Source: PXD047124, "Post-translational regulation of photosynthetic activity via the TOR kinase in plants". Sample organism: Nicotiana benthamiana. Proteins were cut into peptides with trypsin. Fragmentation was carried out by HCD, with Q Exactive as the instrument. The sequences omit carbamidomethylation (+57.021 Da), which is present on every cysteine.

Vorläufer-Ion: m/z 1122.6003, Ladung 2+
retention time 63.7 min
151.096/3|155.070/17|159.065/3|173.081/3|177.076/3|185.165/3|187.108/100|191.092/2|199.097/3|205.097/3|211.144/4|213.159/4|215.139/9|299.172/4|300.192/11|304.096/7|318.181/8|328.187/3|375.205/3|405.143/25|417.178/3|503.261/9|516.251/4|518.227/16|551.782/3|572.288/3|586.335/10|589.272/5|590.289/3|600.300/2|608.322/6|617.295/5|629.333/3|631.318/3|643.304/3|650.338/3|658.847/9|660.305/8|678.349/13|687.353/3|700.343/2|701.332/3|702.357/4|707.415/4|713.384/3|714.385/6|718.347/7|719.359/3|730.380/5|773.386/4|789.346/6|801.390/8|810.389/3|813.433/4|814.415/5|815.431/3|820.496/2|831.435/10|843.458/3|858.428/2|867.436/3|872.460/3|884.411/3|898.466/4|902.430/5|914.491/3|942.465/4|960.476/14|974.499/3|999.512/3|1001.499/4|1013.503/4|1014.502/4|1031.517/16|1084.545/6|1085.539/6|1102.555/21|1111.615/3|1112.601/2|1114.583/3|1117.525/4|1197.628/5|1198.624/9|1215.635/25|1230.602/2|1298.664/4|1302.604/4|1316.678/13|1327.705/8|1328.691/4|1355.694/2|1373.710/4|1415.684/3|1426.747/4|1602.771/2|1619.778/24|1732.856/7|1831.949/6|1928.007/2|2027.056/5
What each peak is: 187.108 y2 +PA; 300.192 y3 +I; 205.097 b2 +GF; 318.181 b3 +L; 375.205 b4 +G; 503.261 b5 +Q; 590.289 b6 +S; 718.347 b7 +Q; 831.435 b8 +L; 960.476 b9 +E; 1031.517 b10 +A; 1102.555 b11 +A; 1215.635 b12 +L; 1316.678 b13 +T; 1373.710 b14 +G; 1619.778 b16 +MD; 1732.856 b17 +L; 572.288 b6-H2O; 700.343 b7-H2O; 701.332 b7-NH3; 813.433 b8-H2O; 814.415 b8-NH3; 942.465 b9-H2O; 1013.503 b10-H2O; 1084.545 b11-H2O; 1197.628 b12-H2O; 1298.664 b13-H2O; 1355.694 b14-H2O; 185.165 int(LV-CO); 211.144 int(IP); 213.159 int(LV); 215.139 int(LT); 299.172 int(LGQ); 304.096 int(GMD); 328.187 int(DLV); 405.143 int(TGMD); 417.178 int(GMDL); 1014.502 b10-H2O 13C; 1085.539 b11-H2O 13C
Interpretation: GFLGQSQLEAALTGMDLVIIPA, probability 0.99
Elemental formula: C101H166N24O31S
Bonds covered: 17 of 21
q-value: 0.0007
Precursor neutral mass: 2243.186 Da
Termini: one end was not made by the enzyme
Order not fixed by the main ion series: G1-F2, M15-D16, V18-I19, P21-A22